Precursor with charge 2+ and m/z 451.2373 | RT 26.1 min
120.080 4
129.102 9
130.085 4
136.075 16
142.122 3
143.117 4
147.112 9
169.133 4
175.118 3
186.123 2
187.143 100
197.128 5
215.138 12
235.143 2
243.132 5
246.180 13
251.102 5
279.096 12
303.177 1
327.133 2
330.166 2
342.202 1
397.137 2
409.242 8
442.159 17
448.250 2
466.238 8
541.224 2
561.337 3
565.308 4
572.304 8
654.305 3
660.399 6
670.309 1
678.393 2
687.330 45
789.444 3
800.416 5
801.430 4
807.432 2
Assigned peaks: y1-H2O = 129.10 | y1-NH3 = 130.09 | Y immonium = 136.08 | y1 = 147.11 | a2 = 187.14 | b2-H2O = 197.13 | b2 = 215.14 | y2 = 246.18 | internal DY-CO = 251.10 | internal DY = 279.10 | internal YY = 327.13 | b3 = 330.17 | y3 = 409.24 | internal DYY = 442.16 | internal DYYV = 541.22 | y4 = 572.30 | y5-NH3 = 670.31 | y5 = 687.33 | y6 = 800.42
Proposed peptides:
* TIDYYVK (99%)
PTMs: none | Theoretical neutral mass: 900.4593 Da | Mass error: +0.8 ppm | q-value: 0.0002 | Protein: dTDP-D-glucose 4,6-dehydratase (bus-5, Q20697) | Protein positions: 326-332

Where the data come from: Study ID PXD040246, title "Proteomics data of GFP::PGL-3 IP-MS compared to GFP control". Sample: Caenorhabditis elegans. Sample conditions: material: embryos; treatment: heat stress (26 °C); extract: GFP-Trap immunoprecipitation. The peptides come from proteins digested with trypsin. The fragmentation method was HCD, and the measurements were made on Orbitrap Exploris 480.